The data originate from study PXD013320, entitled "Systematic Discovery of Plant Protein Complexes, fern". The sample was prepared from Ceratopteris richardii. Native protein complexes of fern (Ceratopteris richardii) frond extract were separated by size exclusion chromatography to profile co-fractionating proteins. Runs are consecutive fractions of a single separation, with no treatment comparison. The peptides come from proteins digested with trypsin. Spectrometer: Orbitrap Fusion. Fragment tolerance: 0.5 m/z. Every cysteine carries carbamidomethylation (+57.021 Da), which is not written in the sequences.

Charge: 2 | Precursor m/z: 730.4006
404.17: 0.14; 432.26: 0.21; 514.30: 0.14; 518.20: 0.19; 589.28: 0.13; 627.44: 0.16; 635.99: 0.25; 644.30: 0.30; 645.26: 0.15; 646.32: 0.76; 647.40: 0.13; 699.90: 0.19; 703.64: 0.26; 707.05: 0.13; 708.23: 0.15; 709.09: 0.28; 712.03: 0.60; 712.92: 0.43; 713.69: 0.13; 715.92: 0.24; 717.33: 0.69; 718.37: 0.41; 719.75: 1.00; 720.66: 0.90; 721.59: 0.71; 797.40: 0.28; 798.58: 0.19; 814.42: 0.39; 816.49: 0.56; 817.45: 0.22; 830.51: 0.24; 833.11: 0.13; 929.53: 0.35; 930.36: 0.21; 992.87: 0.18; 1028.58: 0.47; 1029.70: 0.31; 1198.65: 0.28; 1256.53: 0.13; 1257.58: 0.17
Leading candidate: NM[Oxidation]GIVLVAGATGGVGK, very strong, 99%
Formula: C62H110N18O20S
Theoretical neutral mass: 1458.7864 Da
Error: +0.1 ppm
Matched intensity: 51%
Protein: Uncharacterized protein (KP509_38G046400, A0A8T2Q3I6)
Residues: 120-135
Species: Ceratopteris richardii
Neutral mass: 1458.787 Da
Residues the ladder does not order: N1-M2, G3-I4, T11-V14, G15-K16
Peak labels: 404.17 a4, 432.26 b4, 514.30 b5-17, 518.20 y6, 589.28 y7, 644.30 b6, 645.26 b6 isotope, 646.32 y8, 647.40 y8 isotope, 717.33 y9, 718.37 y9 isotope, 797.40 b8-17, 814.42 b8, 816.49 y10, 817.45 y10 isotope, 929.53 y11, 930.36 y11 isotope, 1028.58 y12, 1029.70 y12 isotope, 1198.65 y14, 1256.53 b14